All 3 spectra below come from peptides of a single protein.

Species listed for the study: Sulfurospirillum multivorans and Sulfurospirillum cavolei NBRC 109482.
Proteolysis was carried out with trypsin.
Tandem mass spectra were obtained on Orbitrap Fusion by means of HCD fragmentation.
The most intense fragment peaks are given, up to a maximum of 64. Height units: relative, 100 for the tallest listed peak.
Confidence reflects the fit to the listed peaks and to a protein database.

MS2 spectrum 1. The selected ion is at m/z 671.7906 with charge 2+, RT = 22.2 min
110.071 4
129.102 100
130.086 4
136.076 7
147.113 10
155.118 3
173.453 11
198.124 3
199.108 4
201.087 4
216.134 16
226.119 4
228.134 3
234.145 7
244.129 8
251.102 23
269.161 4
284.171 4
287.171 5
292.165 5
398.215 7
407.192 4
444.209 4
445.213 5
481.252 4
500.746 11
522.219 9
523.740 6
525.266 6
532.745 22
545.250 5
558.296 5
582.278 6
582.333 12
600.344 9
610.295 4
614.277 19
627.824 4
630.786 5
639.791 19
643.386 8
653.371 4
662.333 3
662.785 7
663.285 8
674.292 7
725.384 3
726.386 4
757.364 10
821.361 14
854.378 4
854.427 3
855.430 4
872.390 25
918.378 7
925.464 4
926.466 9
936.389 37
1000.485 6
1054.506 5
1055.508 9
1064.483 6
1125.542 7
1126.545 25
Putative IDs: {"DYKDFEM[+15.9949]GGHK": 0.99}
Marked peaks: {"y1": 147.113, "y2": 284.171, "y4": 398.215, "y5": 545.250, "y6": 674.292, "y7": 821.361, "y8": 936.389, "y9": 1064.483, "y9^2": 532.745, "y10^2": 614.277, "b3": 407.192, "b4": 522.219, "y1-H2O": 129.102, "y1-NH3": 130.086, "y5-CH4SO": 481.252, "y6-CH4SO": 610.295, "y7-CH4SO": 757.364, "y8-CH4SO": 872.390, "y8-H2O": 918.378, "y9-CH4SO": 1000.485, "y9-CH4SO^2": 500.746, "y9-H2O^2": 523.740, "y10-CH4SO^2": 582.278, "a2": 251.102, "p-CH4SO^2": 639.791, "p-H2O^2": 662.785, "imm H": 110.071, "imm Y": 136.076, "p-H2O^2+i": 663.285}
Further peaks fit a co-eluting peptide: SKAEAESLYQSK/2 at m/z 670.84, with b2 216.134, y2 234.145, b3 287.171, y4 525.266, y6 725.384, y7 854.427, y8 925.464, y9 1054.506, y10 1125.542

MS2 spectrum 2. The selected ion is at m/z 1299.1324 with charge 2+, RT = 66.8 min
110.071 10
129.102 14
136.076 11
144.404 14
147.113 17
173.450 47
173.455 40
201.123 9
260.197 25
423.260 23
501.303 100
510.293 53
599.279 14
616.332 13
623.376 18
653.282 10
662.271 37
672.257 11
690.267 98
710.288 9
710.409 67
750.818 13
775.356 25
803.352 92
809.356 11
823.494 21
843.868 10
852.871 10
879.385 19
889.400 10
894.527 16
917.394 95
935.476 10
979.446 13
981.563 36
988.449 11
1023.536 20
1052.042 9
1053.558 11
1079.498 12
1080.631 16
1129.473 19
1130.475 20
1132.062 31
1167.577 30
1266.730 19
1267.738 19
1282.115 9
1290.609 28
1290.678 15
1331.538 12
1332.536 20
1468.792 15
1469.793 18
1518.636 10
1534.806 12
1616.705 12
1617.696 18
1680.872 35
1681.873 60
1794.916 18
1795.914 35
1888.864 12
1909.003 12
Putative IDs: {"TYAC[+57.0215]GHINPDSDSVVSAISLSYLK": 0.99}
Marked peaks: {"y1": 147.113, "y2": 260.197, "y3": 423.260, "y4": 510.293, "y5": 623.376, "y6": 710.409, "y7": 823.494, "y8": 894.527, "y9": 981.563, "y10": 1080.631, "y12": 1266.730, "y14": 1468.792, "y16": 1680.872, "y17": 1794.916, "b6": 690.267, "b7": 803.352, "b8": 917.394, "b10": 1129.473, "b12": 1331.538, "b15": 1616.705, "y1-H2O": 129.102, "b6-H2O": 672.257, "b21-NH3^2": 1079.498, "a6": 662.271, "a7": 775.356, "a8": 889.400, "p-NH3^2": 1290.609, "internal-IS": 201.123, "imm H": 110.071, "imm Y": 136.076, "b10+i": 1130.475, "y12+i": 1267.738, "y14+i": 1469.793, "b15+i": 1617.696, "y16+i": 1681.873, "y17+i": 1795.914}
Further peaks fit a co-eluting peptide: ETRPDLLVEGPIQYDAAIDPSVAK/2 at m/z 1299.18, with y5 501.303, b5 599.279, y6 616.332, b9 1053.558

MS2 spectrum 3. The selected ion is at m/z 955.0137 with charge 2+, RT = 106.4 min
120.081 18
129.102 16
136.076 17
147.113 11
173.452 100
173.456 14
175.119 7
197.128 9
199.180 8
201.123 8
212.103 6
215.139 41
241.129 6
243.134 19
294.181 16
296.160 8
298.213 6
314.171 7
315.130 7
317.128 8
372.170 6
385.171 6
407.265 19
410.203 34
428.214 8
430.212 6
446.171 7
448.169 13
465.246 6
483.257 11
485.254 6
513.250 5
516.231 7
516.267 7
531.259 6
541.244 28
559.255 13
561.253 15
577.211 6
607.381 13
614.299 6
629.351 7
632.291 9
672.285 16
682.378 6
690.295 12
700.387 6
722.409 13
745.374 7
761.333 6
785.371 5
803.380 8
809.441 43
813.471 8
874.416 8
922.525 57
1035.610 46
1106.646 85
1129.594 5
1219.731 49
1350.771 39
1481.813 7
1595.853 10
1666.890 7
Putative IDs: {"EIAGGMMLAILSDTVLFK": 0.99}
Marked peaks: {"y1": 147.113, "y2": 294.181, "y3": 407.265, "y5": 607.381, "y6": 722.409, "y7": 809.441, "y8": 922.525, "y9": 1035.610, "y10": 1106.646, "y11": 1219.731, "y12": 1350.771, "y13": 1481.813, "y15": 1595.853, "y16": 1666.890, "b2": 243.134, "b3": 314.171, "b5": 428.214, "b6": 559.255, "b7": 690.295, "b8": 803.380, "b9": 874.416, "y1-H2O": 129.102, "b3-H2O": 296.160, "b5-H2O": 410.203, "b6-H2O": 541.244, "b7-H2O": 672.285, "b8-H2O": 785.371, "a2": 215.139, "a6": 531.259, "internal-LS": 201.123, "internal-LAI": 298.213, "internal-AGGM": 317.128, "imm F": 120.081}

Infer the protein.
inorganic diphosphatase (ppa1, A0AA86ALF2, Sulfurospirillum multivorans).

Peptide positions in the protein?
TYACGHINPDSDSVVSAISLSYLK (3-26), EIAGGMMLAILSDTVLFK (134-151), DYKDFEMGGHK (201-211).

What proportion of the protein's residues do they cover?
Out of 305 residues, 53; that is 17%.